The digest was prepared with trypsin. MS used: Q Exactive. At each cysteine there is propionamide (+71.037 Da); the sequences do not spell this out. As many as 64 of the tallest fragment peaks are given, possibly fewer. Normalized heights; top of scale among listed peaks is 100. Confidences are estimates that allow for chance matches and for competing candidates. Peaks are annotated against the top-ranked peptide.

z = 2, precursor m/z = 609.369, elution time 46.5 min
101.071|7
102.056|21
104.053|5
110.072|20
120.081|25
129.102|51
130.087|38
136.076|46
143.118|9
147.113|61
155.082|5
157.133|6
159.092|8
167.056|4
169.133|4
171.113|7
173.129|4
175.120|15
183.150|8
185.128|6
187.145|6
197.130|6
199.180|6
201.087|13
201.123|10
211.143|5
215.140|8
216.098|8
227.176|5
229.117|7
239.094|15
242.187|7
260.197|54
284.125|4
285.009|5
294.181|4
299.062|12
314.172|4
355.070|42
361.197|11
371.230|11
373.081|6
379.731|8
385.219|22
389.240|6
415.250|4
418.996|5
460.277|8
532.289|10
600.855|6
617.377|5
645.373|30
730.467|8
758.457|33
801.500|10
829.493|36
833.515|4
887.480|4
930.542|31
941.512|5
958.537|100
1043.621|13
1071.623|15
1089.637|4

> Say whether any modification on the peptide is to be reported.
No modification to report.

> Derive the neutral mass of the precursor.
Using (m/z − 1.00728) × 2, the mass is 1216.723 Da.

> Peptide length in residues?
Residues: 10.

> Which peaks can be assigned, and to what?
Imm-E 102.056, Imm-F 120.081, y1-H2O 129.102, y1-NH3 130.087, y1 147.113, LA-CO internal 157.133, LA internal 185.128, LL-CO internal 199.180, AE internal 201.087, LD-CO internal 201.123, LL internal 227.176, LD internal 229.117, y2-H2O 242.187, y2 260.197, LAE internal 314.172, y3-H2O 371.230, b6^2 379.731, b3 385.219, y3 389.240, b7^2 415.250, y4 460.277, b4 532.289, p-NH3^2 600.855, a5 617.377, b5 645.373, a6 730.467, b6 758.457, a7 801.500, b7 829.493, y7 833.515, a8 930.542, b8-NH3 941.512, b8 958.537, y9-H2O 1043.621, b9 1071.623

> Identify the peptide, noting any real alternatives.
RLDFLLAELK
How sure: very strong

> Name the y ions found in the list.
y1, y2, y3, y4 and y7.

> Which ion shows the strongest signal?
m/z 958.537 is b8: the first 8 residues (RLDFLLAE), charge 1+.

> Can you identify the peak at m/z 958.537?
The ion observed at m/z 958.537 is b8. It represents the first 8 residues (RLDFLLAE), charge 1+.